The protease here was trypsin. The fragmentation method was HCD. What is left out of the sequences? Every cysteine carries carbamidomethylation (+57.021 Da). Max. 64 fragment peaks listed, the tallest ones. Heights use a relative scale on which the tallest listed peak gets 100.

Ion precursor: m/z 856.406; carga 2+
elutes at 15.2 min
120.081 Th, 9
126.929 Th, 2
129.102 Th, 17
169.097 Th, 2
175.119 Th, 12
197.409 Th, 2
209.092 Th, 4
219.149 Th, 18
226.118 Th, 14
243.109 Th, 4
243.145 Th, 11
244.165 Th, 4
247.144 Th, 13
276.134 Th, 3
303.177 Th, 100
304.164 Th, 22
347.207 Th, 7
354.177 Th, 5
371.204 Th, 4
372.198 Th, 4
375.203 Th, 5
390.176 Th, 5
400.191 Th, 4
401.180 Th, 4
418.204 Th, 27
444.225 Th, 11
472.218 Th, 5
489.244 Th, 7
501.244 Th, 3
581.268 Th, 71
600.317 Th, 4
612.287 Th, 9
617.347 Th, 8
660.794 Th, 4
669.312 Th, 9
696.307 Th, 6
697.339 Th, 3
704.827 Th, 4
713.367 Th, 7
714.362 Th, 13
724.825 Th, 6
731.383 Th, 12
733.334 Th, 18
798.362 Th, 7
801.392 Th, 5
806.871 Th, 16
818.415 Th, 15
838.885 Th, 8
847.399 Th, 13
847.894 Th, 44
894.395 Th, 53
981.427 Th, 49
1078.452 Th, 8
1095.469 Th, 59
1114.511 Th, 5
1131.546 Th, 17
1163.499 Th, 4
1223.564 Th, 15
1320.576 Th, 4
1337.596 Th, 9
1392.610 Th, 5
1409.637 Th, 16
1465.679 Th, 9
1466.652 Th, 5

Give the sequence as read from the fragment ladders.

The neutral mass of the precursor (m/z 856.406, 2+) is 1710.797 Da.

Stepping through the y ions from the C-terminus, beginning from water plus a proton (19.018):
y1 175.119: +156.101 = R
y ion 303.177: +128.058 = a mass that would fit Q, or A + G
y ion 418.204: +115.027 = a mass that would fit D
y ion 581.268: +163.064 = Y
y ion 894.395: +313.127 = residues not identified by this step
y ion 981.427: +87.032 = S
y ion 1095.469: +114.042 = N
y ion 1223.564: +128.095 = K
y ion 1337.596: +114.032 = N
Gap between the last y ion and the whole peptide (MH+): 374.21 = residues not identified by this step

b series, read from the N-terminus, starting from a proton (1.007):
b2 247.144: +246.137 = a mass that would fit F + V
b3 304.164: +57.020 = G
b4 375.203: +71.039 = A
b5 489.244: +114.041 = N
b6 617.347: +128.103 = K
b7 731.383: +114.036 = N
b8 818.415: +87.032 = S
b ion 1131.546: +313.131 = residues not identified by this step
b ion 1409.637: +278.091 = a mass that would fit D + Y, or F + M, or M + M(+15.99)
b ion 1466.652: +57.015 = G
End of the b ladder to MH+ - H2O: 227.14 = a mass that would fit A + R, or L/I + N, or Q + V

From b 1466.652, y 175.119 and the neutral mass: 71.04 = A

Combined: <246.137>GANKNS<313.131>Y<115.027>GAR. These steps give only the mass of each gap.

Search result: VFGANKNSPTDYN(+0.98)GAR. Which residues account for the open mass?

246.137 Da is VF, whose residues add up to 246.137.
313.131 Da is PTD, whose residues add up to 313.127.
115.027 Da is N(+0.98), whose residues add up to 115.027.
Calculated mass 1710.796 Da; observed 1710.797 Da.

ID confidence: 0.99
What each peak is:
y1 175.119
y3 303.177
y4 418.204
y5 581.268
y8 894.395
y9 981.427
y10 1095.469
y11 1223.564
y11^2 612.287
y12 1337.596
y12^2 669.312
y13^2 704.827
y14^2 733.334
y15^2 806.871
b2 247.144
b3 304.164
b4 375.203
b5 489.244
b6 617.347
b7 731.383
b8 818.415
b11 1131.546
b13 1409.637
b14 1466.652
y4-H2O 400.191
y4-NH3 401.180
y10-NH3 1078.452
y12-NH3 1320.576
y12-NH3^2 660.794
y15-NH3^2 798.362
b5-NH3 472.218
b6-NH3 600.317
b7-H2O 713.367
b7-NH3 714.362
b8-NH3 801.392
b11-NH3 1114.511
b13-NH3 1392.610
b14-H2O^2 724.825
a2 219.149
a4 347.207
precursor-H2O^2 847.399
precursor-NH3^2 847.894
int(GAN) 243.109
int(NK) 243.145
int(FGA) 276.134
int(GANK) 371.204
int(FGAN) 390.176
imm F 120.081